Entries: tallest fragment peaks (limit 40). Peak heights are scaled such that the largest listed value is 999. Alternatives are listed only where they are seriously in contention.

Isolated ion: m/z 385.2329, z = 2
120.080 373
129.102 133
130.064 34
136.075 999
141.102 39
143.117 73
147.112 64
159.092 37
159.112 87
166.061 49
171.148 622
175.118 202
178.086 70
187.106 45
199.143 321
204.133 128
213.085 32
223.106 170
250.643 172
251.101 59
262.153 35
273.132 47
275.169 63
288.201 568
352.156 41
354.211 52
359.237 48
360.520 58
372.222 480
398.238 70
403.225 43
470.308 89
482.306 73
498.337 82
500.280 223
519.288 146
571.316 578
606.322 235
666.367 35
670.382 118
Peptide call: VVAPDLR
Match confidence: almost certain, 99%
Alternative assignments: -
Modified residues: none | Molecular formula: C34H60N10O10 | Theoretical neutral mass: 768.4494 Da | Precursor mass error: +2.4 ppm | Share of listed intensity explained: 42% | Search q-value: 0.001 | Order taken from the database: none
Fragment ions: 171.15 is a(2) | 571.32 is y(5) | 288.20 is y(2) | 199.14 is b(2) | 500.28 is y(4) | 175.12 is y(1) | 250.64 is y(4)^2+ | 670.38 is y(6) | 403.23 is y(3) | 213.09 is internal-PD

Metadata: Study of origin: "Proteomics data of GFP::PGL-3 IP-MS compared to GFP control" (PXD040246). The sample was taken from Caenorhabditis elegans. The sample: material: embryos; treatment: heat stress (26 °C); extract: GFP-Trap immunoprecipitation. Peptides were produced with trypsin as the protease. MS/MS on Orbitrap Exploris 480, fragmentation by HCD.